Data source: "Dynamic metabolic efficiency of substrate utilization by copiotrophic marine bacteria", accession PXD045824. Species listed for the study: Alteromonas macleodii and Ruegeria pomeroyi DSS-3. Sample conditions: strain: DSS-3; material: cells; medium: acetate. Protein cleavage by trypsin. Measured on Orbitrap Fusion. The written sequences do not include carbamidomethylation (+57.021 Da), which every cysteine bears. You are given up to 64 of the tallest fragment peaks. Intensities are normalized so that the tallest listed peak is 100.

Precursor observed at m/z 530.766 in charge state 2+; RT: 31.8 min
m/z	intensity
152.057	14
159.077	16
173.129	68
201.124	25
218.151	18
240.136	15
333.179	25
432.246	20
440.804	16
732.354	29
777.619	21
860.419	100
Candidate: VTGAANDVDAK [firm, 99%]
Molecular formula: C43H73N13O18; Calculated monoisotopic mass: 1059.5197 Da; Backbone bonds with an ion: 5 of 10; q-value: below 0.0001; Protein: Arginine biosynthesis bifunctional protein ArgJ (argJ, Q5LWL6); Measured neutral mass: 1059.517 Da
Peak assignments: 218.151 (y2); 333.179 (y3); 432.246 (y4); 732.354 (y7); 860.419 (y9); 201.124 (b2); 240.136 (b3-18); 173.129 (a2); 159.077 (internal-TG)